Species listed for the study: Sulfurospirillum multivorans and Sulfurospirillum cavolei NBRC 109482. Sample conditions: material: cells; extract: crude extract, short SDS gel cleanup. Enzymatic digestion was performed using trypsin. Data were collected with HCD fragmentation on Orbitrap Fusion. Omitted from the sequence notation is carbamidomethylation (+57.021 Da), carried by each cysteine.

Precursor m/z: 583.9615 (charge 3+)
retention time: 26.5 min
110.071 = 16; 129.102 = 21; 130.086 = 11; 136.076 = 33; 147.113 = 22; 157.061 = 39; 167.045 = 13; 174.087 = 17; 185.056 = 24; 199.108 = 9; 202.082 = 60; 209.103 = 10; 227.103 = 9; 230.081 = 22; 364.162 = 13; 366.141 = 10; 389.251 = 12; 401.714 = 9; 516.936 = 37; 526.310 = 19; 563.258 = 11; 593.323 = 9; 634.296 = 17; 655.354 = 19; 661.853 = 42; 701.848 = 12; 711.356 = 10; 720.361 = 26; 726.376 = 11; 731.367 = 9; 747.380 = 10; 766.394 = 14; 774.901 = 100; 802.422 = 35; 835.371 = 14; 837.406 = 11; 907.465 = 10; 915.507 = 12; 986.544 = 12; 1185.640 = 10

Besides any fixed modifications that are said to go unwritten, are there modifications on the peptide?
No modification to report.

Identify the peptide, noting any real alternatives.
SNPEHAQALFEHNKK
How sure: very high, 99%
Other candidates: nothing close

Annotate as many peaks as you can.
m/z 147.113: y1 +K
m/z 389.251: y3 +NK
m/z 526.310: y4 +H
m/z 655.354: y5 +E
m/z 802.422: y6 +F
m/z 401.714: y6^2
m/z 915.507: y7 +L
m/z 986.544: y8 +A
m/z 1185.640: y10 +AQ
m/z 593.323: y10^2
m/z 661.853: y11^2 +H
m/z 726.376: y12^2 +E
m/z 774.901: y13^2 +P
m/z 516.936: y13^3
m/z 202.082: b2 +SN
m/z 835.371: b8
m/z 129.102: y1-H2O
m/z 130.086: y1-NH3
m/z 766.394: y13-NH3^2
m/z 185.056: b2-NH3
m/z 174.087: a2
m/z 199.108: int PE-CO
m/z 209.103: int HA
m/z 227.103: int PE
m/z 364.162: int PEH
m/z 563.258: int PEHAQ
m/z 634.296: int PEHAQA
m/z 110.071: imm(H)